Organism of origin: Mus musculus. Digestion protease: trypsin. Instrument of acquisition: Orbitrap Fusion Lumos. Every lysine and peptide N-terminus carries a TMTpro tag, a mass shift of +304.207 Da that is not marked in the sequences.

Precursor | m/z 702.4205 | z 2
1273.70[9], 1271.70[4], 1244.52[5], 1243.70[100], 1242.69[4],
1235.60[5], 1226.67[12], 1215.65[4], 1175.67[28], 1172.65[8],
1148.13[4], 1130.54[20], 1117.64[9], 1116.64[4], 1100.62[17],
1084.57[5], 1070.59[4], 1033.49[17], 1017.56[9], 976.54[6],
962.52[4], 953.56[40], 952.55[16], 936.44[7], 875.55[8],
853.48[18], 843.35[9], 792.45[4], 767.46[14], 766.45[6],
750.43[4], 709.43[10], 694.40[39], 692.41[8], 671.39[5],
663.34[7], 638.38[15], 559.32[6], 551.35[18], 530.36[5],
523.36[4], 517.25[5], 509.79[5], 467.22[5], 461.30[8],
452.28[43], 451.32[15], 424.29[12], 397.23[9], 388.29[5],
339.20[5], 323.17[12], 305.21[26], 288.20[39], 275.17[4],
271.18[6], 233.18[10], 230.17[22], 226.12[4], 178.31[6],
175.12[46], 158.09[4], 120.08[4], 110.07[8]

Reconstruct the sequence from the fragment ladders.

The precursor is at m/z 702.4205, its charge is 2+, and its neutral mass is 1402.826 Da.

y series, C-terminal residue first, counted from water plus a proton (19.018):
y1 175.12: +156.10 = R
y2 288.20: +113.08 = L/I
y? 709.43: +421.23 = residues not identified by this step
y? 766.45: +57.02 = G
y? 853.48: +87.03 = S
y? 952.55: +99.07 = V
Going from the last y ion to the whole peptide (MH+): 451.28 = F with the terminal +304.21

b ions: N-terminus first, starting mass one proton (1.007):
b1 452.28: +451.27 = F with the terminal +304.21
b2 551.35: +99.07 = V
b3 638.38: +87.03 = S
b5 792.45: +154.07 = a gap that may be G + P (this step gives no order)
b7 1017.56: +225.11 = a gap that may be P + Q (this step gives no order)
b8 1116.64: +99.08 = V
From the end of the b ladder to the whole peptide (MH+, less water): 269.18 = a gap that may be L/I + R (this step gives no order)

b 792.45 plus y 709.43 differs from the neutral mass plus two protons by 97.04 = P

Result: FVSGP[225.11 Da]VLR, incomplete where a mass is shown. L stands for leucine or isoleucine, which have the same mass.

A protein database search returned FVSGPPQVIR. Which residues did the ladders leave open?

- PQ: calculated 225.111, observed 225.11
Whole peptide: calculated 1402.826 Da, measured 1402.826.

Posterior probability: 99%
Fragment assignments: immonium F = 120.08, y_1-NH3 = 158.09, y_1 = 175.12, y_2-NH3 = 271.18, y_2 = 288.20, tag ion = 305.21, internal PPQ = 323.17, a_1 = 424.29, b_1 = 452.28, a_2 = 523.36, b_2 = 551.35, b_3 = 638.38, y_6-NH3 = 692.41, y_6 = 709.43, y_7 = 766.45, b_5 = 792.45, y_8 = 853.48, y_9 = 952.55, b_7 = 1017.56, b_8 = 1116.64